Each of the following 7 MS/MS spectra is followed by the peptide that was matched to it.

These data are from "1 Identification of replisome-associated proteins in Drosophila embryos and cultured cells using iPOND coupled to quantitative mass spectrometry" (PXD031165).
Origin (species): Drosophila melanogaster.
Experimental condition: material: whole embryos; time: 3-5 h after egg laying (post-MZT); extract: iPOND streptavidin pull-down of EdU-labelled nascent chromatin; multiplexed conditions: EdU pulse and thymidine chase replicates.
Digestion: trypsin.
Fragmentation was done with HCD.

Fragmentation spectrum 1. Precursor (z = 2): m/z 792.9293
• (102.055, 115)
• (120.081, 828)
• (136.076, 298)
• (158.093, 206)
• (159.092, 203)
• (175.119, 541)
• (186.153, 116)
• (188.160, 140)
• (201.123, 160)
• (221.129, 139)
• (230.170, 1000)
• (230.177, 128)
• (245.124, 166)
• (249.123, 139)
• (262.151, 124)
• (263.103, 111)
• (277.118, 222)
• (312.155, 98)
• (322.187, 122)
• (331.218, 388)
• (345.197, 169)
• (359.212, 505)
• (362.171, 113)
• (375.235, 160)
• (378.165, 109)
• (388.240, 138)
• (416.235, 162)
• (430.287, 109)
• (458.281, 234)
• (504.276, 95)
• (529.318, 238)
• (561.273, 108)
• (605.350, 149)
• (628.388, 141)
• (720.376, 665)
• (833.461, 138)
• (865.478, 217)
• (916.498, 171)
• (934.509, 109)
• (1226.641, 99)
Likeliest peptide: (tmt)-EVFDLTFEISR
Chance of being right: 0.99
Share of listed intensity explained: 77%
Order not shown by the fragments: none
Peak annotations:
• (102.055, 115) (imm(E))
• (120.081, 828) (imm(F))
• (136.076, 298) (?)
• (158.093, 206) (y1-NH3)
• (159.092, 203) (?)
• (175.119, 541) (y1)
• (186.153, 116) (?)
• (188.160, 140) (?)
• (201.123, 160) (IS internal)
• (221.129, 139) (TF-CO internal)
• (230.170, 1000) (whole tag)
• (230.177, 128) (?)
• (245.124, 166) (y2-NH3)
• (249.123, 139) (TF internal)
• (262.151, 124) (y2)
• (263.103, 111) (FD internal)
• (277.118, 222) (FE internal)
• (312.155, 98) (?)
• (322.187, 122) (?)
• (331.218, 388) (a1)
• (345.197, 169) (?)
• (359.212, 505) (b1)
• (362.171, 113) (VFD internal)
• (375.235, 160) (y3)
• (378.165, 109) (TFE internal)
• (388.240, 138) (?)
• (416.235, 162) (?)
• (430.287, 109) (a2)
• (458.281, 234) (b2)
• (504.276, 95) (y4)
• (529.318, 238) (?)
• (561.273, 108) (?)
• (605.350, 149) (b3)
• (628.388, 141) (?)
• (720.376, 665) (b4)
• (833.461, 138) (b5)
• (865.478, 217) (y7)
• (916.498, 171) (b6-H2O)
• (934.509, 109) (b6)
• (1226.641, 99) (y10)

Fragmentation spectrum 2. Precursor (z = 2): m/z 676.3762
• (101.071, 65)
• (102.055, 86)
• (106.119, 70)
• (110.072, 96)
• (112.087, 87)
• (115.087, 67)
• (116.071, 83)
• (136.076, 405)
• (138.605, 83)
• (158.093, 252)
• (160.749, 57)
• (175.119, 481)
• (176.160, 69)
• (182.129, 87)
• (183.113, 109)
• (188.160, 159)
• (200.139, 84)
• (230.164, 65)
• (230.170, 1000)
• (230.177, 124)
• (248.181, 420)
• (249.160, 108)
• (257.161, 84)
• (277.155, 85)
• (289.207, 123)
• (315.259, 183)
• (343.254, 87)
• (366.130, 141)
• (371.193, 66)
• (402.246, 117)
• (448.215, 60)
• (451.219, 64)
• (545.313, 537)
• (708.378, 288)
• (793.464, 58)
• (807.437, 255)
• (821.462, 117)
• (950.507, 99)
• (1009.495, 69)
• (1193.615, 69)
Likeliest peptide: (tmt)-ISDYLEQVR
Chance of being right: 0.99
Share of listed intensity explained: 71%
Order not shown by the fragments: S2-D3, Q7-V8
Peak annotations:
• (101.071, 65) (imm(Q))
• (102.055, 86) (imm(E))
• (106.119, 70) (?)
• (110.072, 96) (?)
• (112.087, 87) (imm(R-NH3))
• (115.087, 67) (?)
• (116.071, 83) (?)
• (136.076, 405) (imm(Y))
• (138.605, 83) (?)
• (158.093, 252) (y1-NH3)
• (160.749, 57) (?)
• (175.119, 481) (y1)
• (176.160, 69) (?)
• (182.129, 87) (?)
• (183.113, 109) (?)
• (188.160, 159) (?)
• (200.139, 84) (?)
• (230.164, 65) (?)
• (230.170, 1000) (whole tag)
• (230.177, 124) (?)
• (248.181, 420) (?)
• (249.160, 108) (YL-CO internal)
• (257.161, 84) (y2-NH3)
• (277.155, 85) (YL internal)
• (289.207, 123) (?)
• (315.259, 183) (a1)
• (343.254, 87) (b1)
• (366.130, 141) (SDY internal)
• (371.193, 66) (LEQ internal)
• (402.246, 117) (y3)
• (448.215, 60) (?)
• (451.219, 64) (?)
• (545.313, 537) (b3)
• (708.378, 288) (b4)
• (793.464, 58) (a5)
• (807.437, 255) (y6)
• (821.462, 117) (b5)
• (950.507, 99) (b6)
• (1009.495, 69) (y8)
• (1193.615, 69) (?)

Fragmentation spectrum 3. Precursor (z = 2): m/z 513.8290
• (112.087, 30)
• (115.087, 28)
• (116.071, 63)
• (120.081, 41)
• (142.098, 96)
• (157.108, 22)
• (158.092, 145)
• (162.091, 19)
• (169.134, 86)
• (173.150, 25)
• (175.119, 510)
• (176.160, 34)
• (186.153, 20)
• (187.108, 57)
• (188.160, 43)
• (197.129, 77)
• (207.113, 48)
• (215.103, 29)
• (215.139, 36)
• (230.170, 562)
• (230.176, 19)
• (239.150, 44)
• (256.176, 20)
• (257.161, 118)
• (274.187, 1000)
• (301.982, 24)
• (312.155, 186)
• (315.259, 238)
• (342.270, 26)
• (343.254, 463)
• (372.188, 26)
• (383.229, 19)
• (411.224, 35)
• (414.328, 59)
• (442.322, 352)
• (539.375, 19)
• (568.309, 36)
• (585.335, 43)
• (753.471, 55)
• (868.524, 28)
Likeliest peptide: (tmt)-LVPVDVR
Chance of being right: 0.99
Share of listed intensity explained: 87%
Order not shown by the fragments: V4-D5
Peak annotations:
• (112.087, 30) (imm(R-NH3))
• (115.087, 28) (?)
• (116.071, 63) (?)
• (120.081, 41) (?)
• (142.098, 96) (?)
• (157.108, 22) (y1-H2O)
• (158.092, 145) (y1-NH3)
• (162.091, 19) (?)
• (169.134, 86) (VP-CO internal)
• (173.150, 25) (?)
• (175.119, 510) (y1)
• (176.160, 34) (?)
• (186.153, 20) (?)
• (187.108, 57) (VD-CO internal)
• (188.160, 43) (?)
• (197.129, 77) (VP internal)
• (207.113, 48) (?)
• (215.103, 29) (VD internal)
• (215.139, 36) (?)
• (230.170, 562) (whole tag)
• (230.176, 19) (?)
• (239.150, 44) (?)
• (256.176, 20) (y2-H2O)
• (257.161, 118) (y2-NH3)
• (274.187, 1000) (y2)
• (301.982, 24) (?)
• (312.155, 186) (PVD internal)
• (315.259, 238) (a1)
• (342.270, 26) (?)
• (343.254, 463) (b1)
• (372.188, 26) (y3-NH3)
• (383.229, 19) (?)
• (411.224, 35) (VPVD internal)
• (414.328, 59) (a2)
• (442.322, 352) (b2)
• (539.375, 19) (b3)
• (568.309, 36) (y5-NH3)
• (585.335, 43) (y5)
• (753.471, 55) (b5)
• (868.524, 28) (?)

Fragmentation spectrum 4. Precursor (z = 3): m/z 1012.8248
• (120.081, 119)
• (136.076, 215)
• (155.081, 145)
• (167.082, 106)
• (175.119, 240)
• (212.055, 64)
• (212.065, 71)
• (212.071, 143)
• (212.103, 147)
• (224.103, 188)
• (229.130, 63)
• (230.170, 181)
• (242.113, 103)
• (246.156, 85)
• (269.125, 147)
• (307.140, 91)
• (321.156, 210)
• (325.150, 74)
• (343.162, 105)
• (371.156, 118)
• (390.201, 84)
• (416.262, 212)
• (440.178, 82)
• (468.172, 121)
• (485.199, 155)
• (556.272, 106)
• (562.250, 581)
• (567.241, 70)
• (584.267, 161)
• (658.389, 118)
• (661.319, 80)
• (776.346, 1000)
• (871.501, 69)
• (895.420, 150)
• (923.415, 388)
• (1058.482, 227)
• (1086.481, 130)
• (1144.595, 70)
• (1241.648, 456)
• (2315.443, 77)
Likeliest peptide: (tmt)-C(cam)GDVDFYPNGPSTGVPGSENVIEAVAR
Chance of being right: 0.99
Share of listed intensity explained: 84%
Order not shown by the fragments: G2-D3, P8-V15, G17-E19, N20-V21, I22-E23, A24-V25
Peak annotations:
• (120.081, 119) (imm(F))
• (136.076, 215) (imm(Y))
• (155.081, 145) (GP internal)
• (167.082, 106) (?)
• (175.119, 240) (y1)
• (212.055, 64) (?)
• (212.065, 71) (?)
• (212.071, 143) (?)
• (212.103, 147) (PN internal)
• (224.103, 188) (GPS-H2O internal)
• (229.130, 63) (y2-NH3)
• (230.170, 181) (whole tag)
• (242.113, 103) (GPS internal)
• (246.156, 85) (y2)
• (269.125, 147) (PNG internal)
• (307.140, 91) (?)
• (321.156, 210) (?)
• (325.150, 74) (ENV-H2O internal)
• (343.162, 105) (ENV internal)
• (371.156, 118) (PGSE internal)
• (390.201, 84) (b1)
• (416.262, 212) (y4)
• (440.178, 82) (?)
• (468.172, 121) (?)
• (485.199, 155) (PGSEN internal)
• (556.272, 106) (?)
• (562.250, 581) (b3)
• (567.241, 70) (?)
• (584.267, 161) (PGSENV internal)
• (658.389, 118) (y6)
• (661.319, 80) (b4)
• (776.346, 1000) (b5)
• (871.501, 69) (y8)
• (895.420, 150) (a6)
• (923.415, 388) (b6)
• (1058.482, 227) (a7)
• (1086.481, 130) (b7)
• (1144.595, 70) (y11)
• (1241.648, 456) (y12)
• (2315.443, 77) (?)

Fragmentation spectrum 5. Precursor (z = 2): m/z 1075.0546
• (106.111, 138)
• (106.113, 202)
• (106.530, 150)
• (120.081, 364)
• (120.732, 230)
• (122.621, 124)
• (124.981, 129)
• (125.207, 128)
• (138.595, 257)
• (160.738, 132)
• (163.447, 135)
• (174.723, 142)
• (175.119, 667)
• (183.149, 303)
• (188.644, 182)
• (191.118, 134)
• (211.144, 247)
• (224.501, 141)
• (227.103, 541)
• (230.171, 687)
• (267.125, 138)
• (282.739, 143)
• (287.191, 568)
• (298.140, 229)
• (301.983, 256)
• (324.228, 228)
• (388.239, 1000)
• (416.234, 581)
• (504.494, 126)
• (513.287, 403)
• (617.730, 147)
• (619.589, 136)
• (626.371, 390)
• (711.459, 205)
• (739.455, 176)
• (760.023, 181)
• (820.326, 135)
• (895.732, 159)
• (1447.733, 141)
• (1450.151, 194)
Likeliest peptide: (tmt)-GEPILIFGETEPEAFDR
Chance of being right: 0.90
Share of listed intensity explained: 52%
Order not shown by the fragments: I6-D16
Peak annotations:
• (106.111, 138) (?)
• (106.113, 202) (?)
• (106.530, 150) (?)
• (120.081, 364) (imm(F))
• (120.732, 230) (?)
• (122.621, 124) (?)
• (124.981, 129) (?)
• (125.207, 128) (?)
• (138.595, 257) (?)
• (160.738, 132) (?)
• (163.447, 135) (?)
• (174.723, 142) (?)
• (175.119, 667) (y1)
• (183.149, 303) (?)
• (188.644, 182) (?)
• (191.118, 134) (?)
• (211.144, 247) (?)
• (224.501, 141) (?)
• (227.103, 541) (?)
• (230.171, 687) (whole tag)
• (267.125, 138) (?)
• (282.739, 143) (?)
• (287.191, 568) (b1)
• (298.140, 229) (PEA internal)
• (301.983, 256) (?)
• (324.228, 228) (PIL internal)
• (388.239, 1000) (a2)
• (416.234, 581) (b2)
• (504.494, 126) (?)
• (513.287, 403) (b3)
• (617.730, 147) (?)
• (619.589, 136) (?)
• (626.371, 390) (b4)
• (711.459, 205) (a5)
• (739.455, 176) (b5)
• (760.023, 181) (?)
• (820.326, 135) (?)
• (895.732, 159) (?)
• (1447.733, 141) (?)
• (1450.151, 194) (?)

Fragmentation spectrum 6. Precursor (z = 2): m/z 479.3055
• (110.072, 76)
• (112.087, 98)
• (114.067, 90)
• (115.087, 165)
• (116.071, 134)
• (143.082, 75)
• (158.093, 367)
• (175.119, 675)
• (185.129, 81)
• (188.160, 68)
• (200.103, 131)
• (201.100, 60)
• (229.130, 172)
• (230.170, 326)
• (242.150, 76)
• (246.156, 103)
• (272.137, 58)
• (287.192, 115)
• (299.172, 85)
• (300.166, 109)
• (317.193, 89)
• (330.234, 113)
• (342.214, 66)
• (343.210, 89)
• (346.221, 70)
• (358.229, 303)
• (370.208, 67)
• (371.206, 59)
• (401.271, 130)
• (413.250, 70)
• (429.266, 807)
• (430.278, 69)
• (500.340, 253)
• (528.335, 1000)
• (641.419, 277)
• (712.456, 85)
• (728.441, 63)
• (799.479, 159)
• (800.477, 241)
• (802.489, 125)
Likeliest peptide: (tmt)-GAAVIAAR
Chance of being right: 0.99
Share of listed intensity explained: 77%
Order not shown by the fragments: none
Peak annotations:
• (110.072, 76) (?)
• (112.087, 98) (imm(R-NH3))
• (114.067, 90) (?)
• (115.087, 165) (AA-CO internal)
• (116.071, 134) (?)
• (143.082, 75) (AA internal)
• (158.093, 367) (y1-NH3)
• (175.119, 675) (y1)
• (185.129, 81) (IA internal)
• (188.160, 68) (?)
• (200.103, 131) (?)
• (201.100, 60) (?)
• (229.130, 172) (y2-NH3)
• (230.170, 326) (whole tag)
• (242.150, 76) (AAV internal)
• (246.156, 103) (y2)
• (272.137, 58) (?)
• (287.192, 115) (b1)
• (299.172, 85) (?)
• (300.166, 109) (y3-NH3)
• (317.193, 89) (y3)
• (330.234, 113) (a2)
• (342.214, 66) (?)
• (343.210, 89) (?)
• (346.221, 70) (?)
• (358.229, 303) (b2)
• (370.208, 67) (?)
• (371.206, 59) (?)
• (401.271, 130) (a3)
• (413.250, 70) (y4-NH3)
• (429.266, 807) (b3)
• (430.278, 69) (y4)
• (500.340, 253) (a4)
• (528.335, 1000) (b4)
• (641.419, 277) (b5)
• (712.456, 85) (b6)
• (728.441, 63) (?)
• (799.479, 159) (?)
• (800.477, 241) (?)
• (802.489, 125) (?)

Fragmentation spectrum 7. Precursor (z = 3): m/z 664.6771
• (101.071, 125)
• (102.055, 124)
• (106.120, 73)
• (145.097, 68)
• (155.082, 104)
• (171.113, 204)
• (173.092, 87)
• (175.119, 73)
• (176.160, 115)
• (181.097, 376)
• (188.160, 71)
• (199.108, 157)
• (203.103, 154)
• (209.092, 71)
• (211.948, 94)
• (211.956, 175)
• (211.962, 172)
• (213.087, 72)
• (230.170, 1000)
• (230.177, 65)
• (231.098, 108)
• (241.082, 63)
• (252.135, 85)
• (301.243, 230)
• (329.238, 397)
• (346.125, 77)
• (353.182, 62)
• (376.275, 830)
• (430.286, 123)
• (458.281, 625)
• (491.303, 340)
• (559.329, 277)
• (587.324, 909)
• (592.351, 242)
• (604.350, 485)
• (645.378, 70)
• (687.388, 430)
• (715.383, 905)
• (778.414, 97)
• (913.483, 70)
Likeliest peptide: (tmt)-VEEQPTATEDATDK(tmt)
Chance of being right: 0.99
Share of listed intensity explained: 84%
Order not shown by the fragments: P5-T6, A7-E9, D10-A11
Peak annotations:
• (101.071, 125) (imm(Q))
• (102.055, 124) (imm(E))
• (106.120, 73) (?)
• (145.097, 68) (TA-CO internal)
• (155.082, 104) (TA-H2O internal)
• (171.113, 204) (PT-CO internal)
• (173.092, 87) (TA internal)
• (175.119, 73) (?)
• (176.160, 115) (?)
• (181.097, 376) (PT-H2O internal)
• (188.160, 71) (?)
• (199.108, 157) (PT internal)
• (203.103, 154) (TE-CO internal)
• (209.092, 71) (?)
• (211.948, 94) (?)
• (211.956, 175) (?)
• (211.962, 172) (?)
• (213.087, 72) (TE-H2O internal)
• (230.170, 1000) (whole tag)
• (230.177, 65) (?)
• (231.098, 108) (TE internal)
• (241.082, 63) (?)
• (252.135, 85) (?)
• (301.243, 230) (a1)
• (329.238, 397) (b1)
• (346.125, 77) (TED internal)
• (353.182, 62) (?)
• (376.275, 830) (y1)
• (430.286, 123) (a2)
• (458.281, 625) (b2)
• (491.303, 340) (y2)
• (559.329, 277) (a3)
• (587.324, 909) (b3)
• (592.351, 242) (y3)
• (604.350, 485) (?)
• (645.378, 70) (y4-H2O)
• (687.388, 430) (a4)
• (715.383, 905) (b4)
• (778.414, 97) (y5)
• (913.483, 70) (b6)